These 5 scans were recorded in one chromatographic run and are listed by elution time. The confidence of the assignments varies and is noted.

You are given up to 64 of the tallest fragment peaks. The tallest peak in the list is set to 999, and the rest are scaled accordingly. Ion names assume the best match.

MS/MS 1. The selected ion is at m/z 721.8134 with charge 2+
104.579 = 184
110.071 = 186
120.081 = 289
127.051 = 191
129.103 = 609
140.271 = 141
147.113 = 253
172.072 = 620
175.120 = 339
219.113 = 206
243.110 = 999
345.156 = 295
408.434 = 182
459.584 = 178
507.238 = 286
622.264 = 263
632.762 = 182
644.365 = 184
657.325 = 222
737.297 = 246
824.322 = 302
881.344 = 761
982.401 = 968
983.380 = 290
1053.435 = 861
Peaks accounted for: 175.120 is y1 +R, 507.238 is y4 +ATC[Carbamidomethyl], 622.264 is y5 +D, 737.297 is y6 +D, 824.322 is y7 +S, 881.344 is y8 +G, 982.401 is y9 +T, 1053.435 is y10 +A, 172.072 is b2 +GN, 243.110 is b3 +A, 219.113 is int. AF, 120.081 is imm(F)
Proposed peptide: GNAFATGSDDATC[Carbamidomethyl]R [confident]
Theoretical neutral mass: 1441.5892 Da; Matched intensity: 66%

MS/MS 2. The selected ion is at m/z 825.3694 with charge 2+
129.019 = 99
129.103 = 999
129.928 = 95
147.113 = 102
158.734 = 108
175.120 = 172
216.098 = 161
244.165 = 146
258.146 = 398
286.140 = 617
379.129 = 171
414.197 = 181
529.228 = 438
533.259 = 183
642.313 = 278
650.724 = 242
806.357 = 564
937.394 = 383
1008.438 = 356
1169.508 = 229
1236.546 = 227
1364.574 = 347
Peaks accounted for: 147.113 is y1 +K, 533.259 is y5, 806.357 is y8 +GTD, 937.394 is y9 +M, 1008.438 is y10 +A, 1236.546 is y12 +DL, 286.140 is b2 +[Carbamidomethyl]-VE, 414.197 is b3 +Q, 529.228 is b4 +D, 642.313 is b5 +L, 129.103 is a1, 258.146 is a2
Proposed peptide: [Carbamidomethyl]-VEQDLAMGTDAEGEK [leaning]

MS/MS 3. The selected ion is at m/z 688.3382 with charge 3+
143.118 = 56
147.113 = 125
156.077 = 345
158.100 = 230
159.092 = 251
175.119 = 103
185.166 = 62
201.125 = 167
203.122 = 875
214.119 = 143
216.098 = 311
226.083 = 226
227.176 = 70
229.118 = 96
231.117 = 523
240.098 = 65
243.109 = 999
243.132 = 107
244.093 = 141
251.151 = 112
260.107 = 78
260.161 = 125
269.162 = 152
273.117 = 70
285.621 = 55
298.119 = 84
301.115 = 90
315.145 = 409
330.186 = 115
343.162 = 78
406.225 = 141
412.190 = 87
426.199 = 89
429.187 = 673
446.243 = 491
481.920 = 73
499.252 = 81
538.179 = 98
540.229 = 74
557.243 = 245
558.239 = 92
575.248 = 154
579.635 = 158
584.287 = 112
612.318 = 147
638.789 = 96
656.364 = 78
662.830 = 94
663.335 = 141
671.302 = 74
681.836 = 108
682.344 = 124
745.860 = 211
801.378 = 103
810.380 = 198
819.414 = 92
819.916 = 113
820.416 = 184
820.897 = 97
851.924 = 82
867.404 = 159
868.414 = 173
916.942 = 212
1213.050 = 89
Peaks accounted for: 156.077 is y1 +H, 269.162 is y2 +L, 406.225 is y3 +H, 656.364 is y5 +HI, 819.414 is y6 +Y, 681.836 is y12²⁺, 745.860 is y14²⁺ +GA, 810.380 is y15²⁺ +E, 867.404 is y16²⁺ +N, 916.942 is y17²⁺ +V, 231.117 is b2 +MV, 330.186 is b3 +V, 251.151 is y2-H2O, 801.378 is y15-H2O²⁺, 203.122 is a2, 243.109 is int. GGQ, 244.093 is int. GAD, 301.115 is int. NEG, 343.162 is int. VNE, 682.344 is y12²⁺ 13C
Proposed peptide: MVVNEGADGGQSVYHIHLH [confident]
Theoretical neutral mass: 2061.9691 Da; Matched intensity: 43%

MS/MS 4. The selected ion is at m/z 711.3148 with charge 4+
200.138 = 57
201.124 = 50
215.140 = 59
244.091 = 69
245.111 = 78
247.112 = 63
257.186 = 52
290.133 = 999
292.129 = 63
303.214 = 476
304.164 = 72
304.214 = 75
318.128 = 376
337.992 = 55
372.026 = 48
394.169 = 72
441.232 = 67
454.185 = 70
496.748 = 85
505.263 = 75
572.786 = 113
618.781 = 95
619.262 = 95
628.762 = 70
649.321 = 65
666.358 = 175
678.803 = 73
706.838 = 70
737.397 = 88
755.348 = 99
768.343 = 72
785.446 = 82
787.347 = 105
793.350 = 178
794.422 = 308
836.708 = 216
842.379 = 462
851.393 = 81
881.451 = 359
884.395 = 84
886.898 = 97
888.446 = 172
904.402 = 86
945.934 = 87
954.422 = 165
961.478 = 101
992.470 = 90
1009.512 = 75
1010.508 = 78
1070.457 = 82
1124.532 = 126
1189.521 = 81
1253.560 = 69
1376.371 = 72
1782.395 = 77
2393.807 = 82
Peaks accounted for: 303.214 is y2 +KR, 666.358 is y5 +TFD, 737.397 is y6 +A, 794.422 is y7 +G, 881.451 is y8 +S, 441.232 is y8²⁺, 1009.512 is y9 +Q, 505.263 is y9²⁺, 1124.532 is y10 +D, 1253.560 is y11 +E, 954.422 is y17²⁺, 1189.521 is y21²⁺, 793.350 is y21³⁺, 842.379 is y22³⁺ +F, 904.402 is y23³⁺ +W, 318.128 is b2 +MW, 649.321 is y5-NH3, 992.470 is y9-NH3, 496.748 is y9-NH3²⁺, 618.781 is y11-NH3²⁺, 290.133 is a2, 244.091 is int. DQ, 1010.508 is y9 13C
Proposed peptide: MWFDNQIHEADTTEDQSGATFDKR [confident]
Theoretical neutral mass: 2841.2300 Da; Matched intensity: 63%

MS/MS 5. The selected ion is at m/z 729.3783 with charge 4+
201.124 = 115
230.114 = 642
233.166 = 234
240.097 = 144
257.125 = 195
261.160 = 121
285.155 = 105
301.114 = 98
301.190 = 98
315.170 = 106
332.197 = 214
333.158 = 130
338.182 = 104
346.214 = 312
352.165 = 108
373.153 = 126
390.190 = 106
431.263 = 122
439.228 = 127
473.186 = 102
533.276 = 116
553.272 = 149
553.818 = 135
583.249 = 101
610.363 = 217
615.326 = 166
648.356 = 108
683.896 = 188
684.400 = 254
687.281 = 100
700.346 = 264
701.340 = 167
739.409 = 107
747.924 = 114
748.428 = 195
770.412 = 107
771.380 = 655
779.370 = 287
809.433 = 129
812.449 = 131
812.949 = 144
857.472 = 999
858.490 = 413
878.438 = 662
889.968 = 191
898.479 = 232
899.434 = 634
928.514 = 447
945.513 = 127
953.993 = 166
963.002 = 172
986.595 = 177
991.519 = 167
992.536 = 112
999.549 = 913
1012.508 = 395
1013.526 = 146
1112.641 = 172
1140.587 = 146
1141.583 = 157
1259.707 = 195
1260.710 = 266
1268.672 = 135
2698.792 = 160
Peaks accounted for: 553.818 is y10²⁺, 610.363 is y11²⁺ +I, 683.896 is y12²⁺ +F, 747.924 is y13²⁺ +Q, 812.449 is y14²⁺ +E, 779.370 is b7, 390.190 is b7²⁺, 878.438 is b8 +V, 991.519 is b9 +L, 739.409 is y13-NH3²⁺, 953.993 is y17-NH3²⁺, 684.400 is y12²⁺ 13C, 748.428 is y13²⁺ 13C, 812.949 is y14²⁺ 13C
Proposed peptide: LGEHNIN[Deamidated]VLEGNEQFIDAANIIKHPK [tentative]; alternatively LGEHN[Deamidated]INVLEGNEQFIDAANIIKHPK [doubtful]
These differ only in where the modification sits.

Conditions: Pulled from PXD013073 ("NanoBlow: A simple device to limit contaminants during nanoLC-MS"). This sample is of Mus musculus origin. The sample was digested using trypsin. Precursors were fragmented using HCD; instrument: Q Exactive.